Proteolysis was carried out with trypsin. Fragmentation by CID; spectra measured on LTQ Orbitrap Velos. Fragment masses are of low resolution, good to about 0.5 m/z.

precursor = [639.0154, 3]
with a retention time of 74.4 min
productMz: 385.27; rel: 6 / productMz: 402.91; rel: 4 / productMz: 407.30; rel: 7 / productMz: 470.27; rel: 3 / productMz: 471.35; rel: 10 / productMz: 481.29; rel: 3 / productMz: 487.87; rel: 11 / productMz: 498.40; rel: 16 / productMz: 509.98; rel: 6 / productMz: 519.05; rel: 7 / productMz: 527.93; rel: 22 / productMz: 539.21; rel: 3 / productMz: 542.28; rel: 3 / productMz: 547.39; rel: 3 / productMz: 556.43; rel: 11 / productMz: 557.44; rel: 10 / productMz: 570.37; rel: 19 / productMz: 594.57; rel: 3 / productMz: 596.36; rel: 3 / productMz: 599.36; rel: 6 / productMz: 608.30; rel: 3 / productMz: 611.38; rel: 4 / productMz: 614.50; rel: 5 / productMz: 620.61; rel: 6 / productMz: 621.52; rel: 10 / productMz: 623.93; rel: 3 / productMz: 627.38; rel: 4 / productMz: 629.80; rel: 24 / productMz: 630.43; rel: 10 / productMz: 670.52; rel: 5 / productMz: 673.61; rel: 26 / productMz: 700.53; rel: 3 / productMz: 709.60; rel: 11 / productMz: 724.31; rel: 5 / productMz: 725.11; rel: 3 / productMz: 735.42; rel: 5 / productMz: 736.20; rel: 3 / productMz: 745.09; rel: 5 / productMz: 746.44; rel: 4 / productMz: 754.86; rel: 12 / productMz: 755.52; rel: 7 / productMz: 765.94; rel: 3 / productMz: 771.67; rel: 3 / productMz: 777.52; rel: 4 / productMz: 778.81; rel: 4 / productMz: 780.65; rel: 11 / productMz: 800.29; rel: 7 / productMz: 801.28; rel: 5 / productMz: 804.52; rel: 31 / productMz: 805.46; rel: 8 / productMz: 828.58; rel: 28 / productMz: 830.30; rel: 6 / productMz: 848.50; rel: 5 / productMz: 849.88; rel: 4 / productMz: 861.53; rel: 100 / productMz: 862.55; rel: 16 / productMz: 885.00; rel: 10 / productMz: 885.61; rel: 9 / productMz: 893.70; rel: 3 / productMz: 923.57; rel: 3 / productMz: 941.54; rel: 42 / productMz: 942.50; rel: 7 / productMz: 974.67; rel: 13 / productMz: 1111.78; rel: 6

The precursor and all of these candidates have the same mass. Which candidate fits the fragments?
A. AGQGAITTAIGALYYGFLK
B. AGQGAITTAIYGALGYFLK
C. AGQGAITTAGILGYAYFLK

C. b and y ions matched to peaks: 16 for A, 14 for B and 21 for C.

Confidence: 99%
Explained peaks:
861.53  y7
941.54  b11
804.52  y6
828.58  b10 or b17^2
673.61  b15^2
527.93  b12^2
570.37  y4
862.55  y7 isotope
498.40  b6
974.67  y8
754.86  b16^2
709.60  y13^2
487.87  y8^2
556.43  b13^2
471.35  b11^2
885.00  b18^2
805.46  y6 isotope
407.30  y3
942.50  b11 isotope
599.36  b7
1111.78  b13
385.27  b5
481.29  b6-NH3
923.57  b11-H2O